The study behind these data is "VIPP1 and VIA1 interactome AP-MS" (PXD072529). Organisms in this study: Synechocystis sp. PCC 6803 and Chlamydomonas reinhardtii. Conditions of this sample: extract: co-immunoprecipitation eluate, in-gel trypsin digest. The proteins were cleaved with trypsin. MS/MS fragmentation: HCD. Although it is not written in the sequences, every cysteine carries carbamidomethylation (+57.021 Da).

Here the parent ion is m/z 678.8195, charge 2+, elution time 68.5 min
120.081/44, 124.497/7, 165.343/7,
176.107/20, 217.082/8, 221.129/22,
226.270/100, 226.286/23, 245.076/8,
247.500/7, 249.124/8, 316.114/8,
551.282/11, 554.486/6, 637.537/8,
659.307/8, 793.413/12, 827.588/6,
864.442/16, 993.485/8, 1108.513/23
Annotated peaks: 120.081 F immonium, 1108.513 y9+, 221.129 a2+, 864.442 y7+, 793.413 y6+, 551.282 y4+, 993.485 y8+, 249.124 b2+, 217.082 internal TD, 245.076 internal DE, 316.114 internal DEA, 659.307 b6-H2O+
Candidate peptides:
1. FTDEALEFQEK, probability 99%
Modifications: none; Molecular formula: C61H89N13O22; Precursor error: -0.0 ppm; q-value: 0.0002; Measured neutral mass: 1355.624 Da; Order taken from the database: F1-T2, L6-E7, F8-K11